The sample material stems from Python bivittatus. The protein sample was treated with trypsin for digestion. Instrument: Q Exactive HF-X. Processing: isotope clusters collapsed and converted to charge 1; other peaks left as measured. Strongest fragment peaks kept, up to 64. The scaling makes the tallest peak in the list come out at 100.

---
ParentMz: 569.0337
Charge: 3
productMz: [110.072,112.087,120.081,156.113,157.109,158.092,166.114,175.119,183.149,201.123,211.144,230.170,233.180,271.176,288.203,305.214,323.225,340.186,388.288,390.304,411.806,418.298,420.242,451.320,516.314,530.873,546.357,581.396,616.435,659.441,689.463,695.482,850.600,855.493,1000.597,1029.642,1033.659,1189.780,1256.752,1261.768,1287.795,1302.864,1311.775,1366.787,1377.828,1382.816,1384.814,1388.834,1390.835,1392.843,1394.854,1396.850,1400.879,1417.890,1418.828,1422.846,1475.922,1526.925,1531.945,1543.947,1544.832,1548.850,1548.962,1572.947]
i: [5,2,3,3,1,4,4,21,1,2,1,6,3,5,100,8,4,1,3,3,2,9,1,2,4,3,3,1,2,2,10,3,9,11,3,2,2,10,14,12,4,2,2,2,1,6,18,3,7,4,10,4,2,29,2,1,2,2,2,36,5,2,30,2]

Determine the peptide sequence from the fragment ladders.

With m/z 569.0337 and charge 3+, the precursor has a neutral mass of 1704.079 Da.

y series, read from the C-terminus, beginning at water plus a proton (19.018):
y1 175.119: +156.101 = R
y2 288.203: +113.084 = L/I
y4 516.314: +228.111 = tentatively D + L/I, or E + V, or M + P, order unknown
y ion 855.493: +339.179 = a gap of unknown composition
y ion 1287.795: +432.302 = K(+304.21)
Whole peptide (MH+) minus the last y ion: 417.29 = L/I with the terminal +304.21

Starting from a proton (1.007), the b series reads from the N-terminus:
b1 418.298: +417.291 = L/I with the terminal +304.21
b2 850.600: +432.302 = K(+304.21)
b ion 1189.780: +339.180 = a gap of unknown composition
b ion 1302.864: +113.084 = L/I
b ion 1417.890: +115.026 = D
Final b -> MH+ less water: 269.19 = tentatively L/I + R, order unknown

What the steps support is [TMTpro]-LK[TMTpro][339.180 Da]LDLR; they leave the rest open. L stands for leucine or isoleucine, which have the same mass.

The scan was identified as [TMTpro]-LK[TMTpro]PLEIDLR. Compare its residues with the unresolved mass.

339.180: PLE, 339.179 by calculation
Whole peptide: calculated 1704.079 Da, measured 1704.079.

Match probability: 99%
Annotation:
- immonium R-NH3, 112.087
- y(1)-H2O, 157.109
- y(1)-NH3, 158.092
- y(1), 175.119
- int. PL-CO, 183.149
- int. PL, 211.144
- y(2)-NH3, 271.176
- y(2), 288.203
- whole tag, 305.214
- int. PLE, 340.186
- a(1), 390.304
- b(1), 418.298
- y(4), 516.314
- b(4)(2+), 530.873
- b(2), 850.600
- y(7), 855.493
- b(5), 1189.780
- y(8), 1287.795
- b(6), 1302.864
- b(7), 1417.890